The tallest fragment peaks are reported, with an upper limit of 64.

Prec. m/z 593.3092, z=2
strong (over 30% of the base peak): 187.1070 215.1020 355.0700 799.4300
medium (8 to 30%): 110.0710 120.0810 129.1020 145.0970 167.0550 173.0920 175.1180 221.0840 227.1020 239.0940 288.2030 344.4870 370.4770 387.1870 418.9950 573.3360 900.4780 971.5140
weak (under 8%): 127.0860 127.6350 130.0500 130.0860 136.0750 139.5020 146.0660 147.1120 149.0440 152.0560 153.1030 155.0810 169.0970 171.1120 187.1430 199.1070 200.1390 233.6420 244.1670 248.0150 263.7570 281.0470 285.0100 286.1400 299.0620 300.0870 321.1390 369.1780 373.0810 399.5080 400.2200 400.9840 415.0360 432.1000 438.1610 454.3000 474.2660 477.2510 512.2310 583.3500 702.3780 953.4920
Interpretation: DVATPEVADIR
Confidence: 99%
Modifications: none
Molecular formula: C50H84N14O19
Mass error: +0.1 ppm
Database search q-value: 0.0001
Protein: Proline--tRNA ligase (proS, Q8X8W2)
Residues: 378-388
Observed mass: 1184.604 Da
Peak identities: 145.10: AT-CO internal | 155.08: AT-H2O internal | 171.11: VA internal | 173.09: AT internal | 175.12: y1 | 187.11: a2 | 199.11: TP internal | 215.10: b2 | 227.10: PE internal | 286.14: b3 | 288.20: y2 | 369.18: b4-H2O | 387.19: b4 | 400.22: y7 2+ | 474.27: y4 | 477.25: y9-H2O 2+ | 512.23: PEVAD internal | 573.34: y5 | 702.38: y6 | 799.43: y7 | 900.48: y8 | 971.51: y9

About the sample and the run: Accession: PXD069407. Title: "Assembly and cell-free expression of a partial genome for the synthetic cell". Experimental condition: material: cell-free expression reaction (PURE system); time: 16 h at 37 °C; extract: tryptic digest. Digestion enzyme: trypsin. These spectra were measured on Q Exactive.